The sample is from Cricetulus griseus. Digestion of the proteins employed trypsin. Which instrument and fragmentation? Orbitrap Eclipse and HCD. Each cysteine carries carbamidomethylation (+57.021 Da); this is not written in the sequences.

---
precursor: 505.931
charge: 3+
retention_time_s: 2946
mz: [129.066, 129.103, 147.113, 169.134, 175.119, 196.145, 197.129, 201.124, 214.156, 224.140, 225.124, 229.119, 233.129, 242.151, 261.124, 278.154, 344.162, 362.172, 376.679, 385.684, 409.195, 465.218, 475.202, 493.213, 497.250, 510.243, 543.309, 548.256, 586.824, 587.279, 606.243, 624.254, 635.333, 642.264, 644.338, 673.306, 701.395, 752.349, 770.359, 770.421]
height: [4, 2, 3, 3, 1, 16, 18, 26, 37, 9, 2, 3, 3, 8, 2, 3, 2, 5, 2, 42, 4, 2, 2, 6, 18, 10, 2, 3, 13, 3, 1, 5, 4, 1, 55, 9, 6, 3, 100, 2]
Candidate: DIDSLRDPSTQLR (high)
Modifications: none
Formula: C62H106N20O24
Backbone bonds with an ion: 5 of 12
Precursor neutral mass: 1514.771 Da
Assigned peaks:
y1: 175.119
a2: 201.124
b2: 229.119
y9 2+: 543.309
y10 2+: 586.824
y11-H2O 2+: 635.333
y11 2+: 644.338
y6: 701.395
Probable second peptide in the scan: QIPYTMMK, charge 2, m/z 506.25; its peaks: y1 147.113, b2 242.151, y2 278.154, y3 409.195, y4 510.243, y5 673.306, y6 770.359